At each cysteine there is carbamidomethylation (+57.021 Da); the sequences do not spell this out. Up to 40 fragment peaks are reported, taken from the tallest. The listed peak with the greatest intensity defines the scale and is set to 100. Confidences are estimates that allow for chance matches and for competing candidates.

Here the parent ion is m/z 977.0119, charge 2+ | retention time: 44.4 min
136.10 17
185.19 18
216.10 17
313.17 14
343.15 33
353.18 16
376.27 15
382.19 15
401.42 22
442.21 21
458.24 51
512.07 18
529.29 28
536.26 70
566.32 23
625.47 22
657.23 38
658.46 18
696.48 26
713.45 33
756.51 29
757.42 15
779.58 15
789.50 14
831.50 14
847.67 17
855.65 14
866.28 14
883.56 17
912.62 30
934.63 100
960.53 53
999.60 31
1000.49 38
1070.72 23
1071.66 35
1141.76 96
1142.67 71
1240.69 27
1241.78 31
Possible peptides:
* ALQSQNAVAASGVVQAGPER (firm, 99%)
Modifications: none
Precursor error: +0.9 ppm
Order not shown by the fragments: A1-L2, S4-A7, P18-R20
Annotated peaks:
401.42  y3
458.24  y4
529.29  y5
657.23  y6
756.51  y7
855.65  y8
912.62  y9
999.60  y10
1070.72  y11
536.26  y11 2+
1141.76  y12
1240.69  y13
185.19  b2
313.17  b3
713.45  b7
883.56  b9
382.19  b4-H2O
625.47  b6-NH3
696.48  b7-NH3
757.42  y7 13C
1142.67  y12 13C

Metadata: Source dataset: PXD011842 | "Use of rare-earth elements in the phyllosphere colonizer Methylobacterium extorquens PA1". Sample: Methylorubrum extorquens PA1. Conditions of this sample: strain: PA1; material: bacterial cells. Proteins were digested with trypsin. Instrument: Orbitrap Fusion (fragmentation by HCD). MS2 resolution: low (0.5 m/z tolerance).